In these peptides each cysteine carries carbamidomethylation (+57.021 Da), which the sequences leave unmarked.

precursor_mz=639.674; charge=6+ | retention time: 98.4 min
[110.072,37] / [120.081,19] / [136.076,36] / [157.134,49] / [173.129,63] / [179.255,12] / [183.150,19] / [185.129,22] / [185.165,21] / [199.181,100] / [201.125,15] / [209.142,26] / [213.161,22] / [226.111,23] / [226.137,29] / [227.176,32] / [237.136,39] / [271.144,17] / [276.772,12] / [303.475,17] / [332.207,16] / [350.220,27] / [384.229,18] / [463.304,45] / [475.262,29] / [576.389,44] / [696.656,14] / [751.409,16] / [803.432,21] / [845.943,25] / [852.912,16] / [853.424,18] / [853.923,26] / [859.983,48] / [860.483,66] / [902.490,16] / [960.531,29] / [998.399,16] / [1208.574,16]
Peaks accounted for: y4 475.262; y6 751.409; y13++ 803.432; y14++ 859.983; b2 237.136; b3 350.220; b4 463.304; b5 576.389; b16++ 852.912; b3-H2O 332.207; a2 209.142; imm(H) 110.072; imm(Y) 136.076; y14++ 13C 860.483
Peptide matches: {"HVIILMTDGLHNMGGDPITVIDEIRDLLYIGKDR": "highly likely, 90%"}
Chemical formula: C169H278N46O51S2
Calculated monoisotopic mass: 3832.0016 Da
Share of listed intensity explained: 42%
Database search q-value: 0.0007
From protein: Complement factor B (CFB, P00751)
Taxon: Homo sapiens
Precursor neutral mass: 3832.000 Da
Order not fixed by the main ion series: H1-V2, M6-D16, P17-V20, D22-L28, Y29-I30, G31-R34

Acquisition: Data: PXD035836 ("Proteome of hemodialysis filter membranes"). The sample comes from Homo sapiens. Experimental condition: material: hemodialysis membrane eluate; clinical group: end stage renal disease; treatment: hemodialysis; extract: chaotropic buffer elution; time: day 5; method: Orbitrap Exploris 480 with FAIMS. For digestion, trypsin was used. The peptide ions were fragmented by HCD.